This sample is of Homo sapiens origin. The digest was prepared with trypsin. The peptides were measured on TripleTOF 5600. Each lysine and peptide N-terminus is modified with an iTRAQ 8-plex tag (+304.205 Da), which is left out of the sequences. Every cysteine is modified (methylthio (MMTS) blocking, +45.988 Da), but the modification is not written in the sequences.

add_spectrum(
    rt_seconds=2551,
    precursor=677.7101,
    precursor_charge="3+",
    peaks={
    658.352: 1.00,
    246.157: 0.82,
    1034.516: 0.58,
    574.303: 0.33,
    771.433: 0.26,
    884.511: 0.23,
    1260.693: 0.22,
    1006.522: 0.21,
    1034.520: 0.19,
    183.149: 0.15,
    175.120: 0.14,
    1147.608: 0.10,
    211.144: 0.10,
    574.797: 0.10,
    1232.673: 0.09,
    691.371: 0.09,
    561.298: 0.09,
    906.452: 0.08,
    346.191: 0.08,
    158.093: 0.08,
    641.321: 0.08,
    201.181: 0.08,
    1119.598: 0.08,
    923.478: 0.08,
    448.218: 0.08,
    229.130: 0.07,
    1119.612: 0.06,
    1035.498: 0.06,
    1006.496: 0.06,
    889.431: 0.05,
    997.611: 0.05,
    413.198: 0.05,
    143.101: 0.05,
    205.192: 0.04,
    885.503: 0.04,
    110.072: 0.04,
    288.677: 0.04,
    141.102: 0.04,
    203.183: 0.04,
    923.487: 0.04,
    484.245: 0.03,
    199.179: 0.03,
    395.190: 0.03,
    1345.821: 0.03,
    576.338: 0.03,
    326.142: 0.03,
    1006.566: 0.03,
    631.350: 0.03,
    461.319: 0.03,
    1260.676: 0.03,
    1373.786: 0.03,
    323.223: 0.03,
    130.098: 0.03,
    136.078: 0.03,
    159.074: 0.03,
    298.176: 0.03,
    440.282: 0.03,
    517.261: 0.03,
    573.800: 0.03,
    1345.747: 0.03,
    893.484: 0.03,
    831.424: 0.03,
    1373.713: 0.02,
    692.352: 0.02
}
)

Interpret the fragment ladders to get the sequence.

Precursor record: m/z 677.7101 | charge 3+ | neutral mass 2030.108 Da.

y series from the C-terminal end, starting value H2O + H+ (19.018):
y1 175.120: +156.102 = R
y2 246.157: +71.037 = A
y4 448.218: +202.061 = possibly A + M, or D + S
y5 561.298: +113.080 = L/I
y6 658.352: +97.054 = P
y7 771.433: +113.081 = L/I
y8 884.511: +113.078 = L/I
y9 997.611: +113.100 = L/I
Going from the last y ion to the whole peptide (MH+): 1033.50 = a gap, not read here

b ladder, read from the N-terminal end, beginning with a proton (1.007):
b1 461.319: +460.312 = R with the terminal +304.21
b2 576.338: +115.019 = D
b3 691.371: +115.033 = D
b 906.452: +215.081 = possibly N + T, or Q + S
b 1034.516: +128.064 = Q
b 1147.608: +113.092 = L/I
b 1260.693: +113.085 = L/I
b 1373.786: +113.093 = L/I

These singly charged ions give only part of the sequence: RDD<215.081>QLLLPL<202.061>AR. I and L are not distinguished.

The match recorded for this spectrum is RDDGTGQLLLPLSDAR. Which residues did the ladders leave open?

215.081 Da is GTG, whose residues add up to 215.091.
202.061 Da is SD, whose residues add up to 202.059.
Its calculated mass is 2030.106 Da, and the precursor gives 2030.108.

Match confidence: almost certain
Peak identities: 158.093: y1-NH3 | 175.120: y1 | 183.149: int. LP-CO | 211.144: int. LP | 229.130: y2-NH3 | 246.157: y2 | 288.677: b2²⁺ | 298.176: int. PLS | 346.191: b3²⁺ | 448.218: y4 | 461.319: b1 | 484.245: int. PLSDA | 561.298: y5 | 574.303: b8²⁺ | 576.338: b2 | 641.321: y6-NH3 | 658.352: y6 | 691.371: b3 | 771.433: y7 | 831.424: b5-H2O | 884.511: y8 | 889.431: b6-NH3 | 893.484: b14²⁺ | 906.452: b6 | 997.611: y9 | 1006.522: a7 | 1034.516: b7 | 1119.612: a8 | 1147.608: b8 | 1260.693: b9 | 1373.786: b10